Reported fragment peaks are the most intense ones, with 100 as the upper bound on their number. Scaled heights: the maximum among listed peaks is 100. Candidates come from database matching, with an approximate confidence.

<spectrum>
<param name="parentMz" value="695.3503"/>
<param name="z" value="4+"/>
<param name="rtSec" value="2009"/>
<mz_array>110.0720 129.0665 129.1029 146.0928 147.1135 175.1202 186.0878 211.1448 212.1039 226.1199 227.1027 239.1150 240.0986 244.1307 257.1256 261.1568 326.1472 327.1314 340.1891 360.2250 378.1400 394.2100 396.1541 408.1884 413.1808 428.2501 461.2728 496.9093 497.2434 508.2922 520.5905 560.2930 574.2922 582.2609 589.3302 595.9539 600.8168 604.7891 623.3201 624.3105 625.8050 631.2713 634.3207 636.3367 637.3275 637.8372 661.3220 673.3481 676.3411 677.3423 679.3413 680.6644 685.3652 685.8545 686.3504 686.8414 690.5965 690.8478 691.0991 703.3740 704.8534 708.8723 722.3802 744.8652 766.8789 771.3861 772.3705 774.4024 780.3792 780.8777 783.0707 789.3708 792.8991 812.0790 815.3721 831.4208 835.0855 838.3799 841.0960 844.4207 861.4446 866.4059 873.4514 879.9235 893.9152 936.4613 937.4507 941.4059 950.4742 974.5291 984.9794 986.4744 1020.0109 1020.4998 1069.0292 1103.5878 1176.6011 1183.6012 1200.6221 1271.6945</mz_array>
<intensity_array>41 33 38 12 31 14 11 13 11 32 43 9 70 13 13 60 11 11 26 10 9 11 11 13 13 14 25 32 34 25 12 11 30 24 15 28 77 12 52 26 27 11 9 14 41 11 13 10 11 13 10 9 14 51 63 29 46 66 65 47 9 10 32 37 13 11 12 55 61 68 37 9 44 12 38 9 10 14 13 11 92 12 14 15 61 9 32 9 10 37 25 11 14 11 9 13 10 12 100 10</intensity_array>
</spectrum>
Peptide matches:
1. QQSSPLVNKEEEHAPELSANQTVNK isolated at M+1: strong, 90%
Bond coverage: 15 of 24
Protein match: G patch domain-containing protein 1 (GPATCH1, Q9BRR8)
Position in protein: 712-736
Species: Homo sapiens
Precursor neutral mass: 2777.372 Da (M+1 peak)
Stretches of unproven order: P5-L6, V7-H13, P15-E16
Assignments:
y11: 1200.6221
y8: 861.4446
y11 2+: 600.8168
b2-NH3: 240.0986
b14-NH3 2+: 780.8777
prec-NH3 4+: 690.8478
prec-NH3 4+ isotope: 691.0991
y6-NH3: 686.3504
b14-H2O 2+: 780.3792
b16-NH3 2+: 893.9152
y2: 261.1568
y7: 774.4024
b6-H2O: 623.3201
y6: 703.3740
prec-H2O 4+: 690.5965
int. PE: 227.1027
immonium H: 110.0720
y1-H2O: 129.1029
y21 3+: 783.0707
b13-H2O 2+: 744.8652
y9: 974.5291
b7-H2O: 722.3802
y1: 147.1135
int. PEL: 340.1891
y4: 461.2728
y5: 589.3302
y6-H2O: 685.3652
y12 2+: 636.3367
y2-NH3: 244.1307
y23 3+: 841.0960
b4-H2O: 413.1808
int. PL: 211.1448
b2: 257.1256
y22 3+: 812.0790
y11-NH3: 1183.6012
b3-NH3: 327.1314
b3-H2O: 326.1472
int. EEH: 396.1541
y8-NH3: 844.4207
int. AN: 186.0878
y3: 360.2250
y19 2+: 1069.0292
b2-H2O: 239.1150
int. EEH-H2O: 378.1400

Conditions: Sample source (organism): Homo sapiens. Digestion protease: trypsin. Precursor fragmentation: HCD.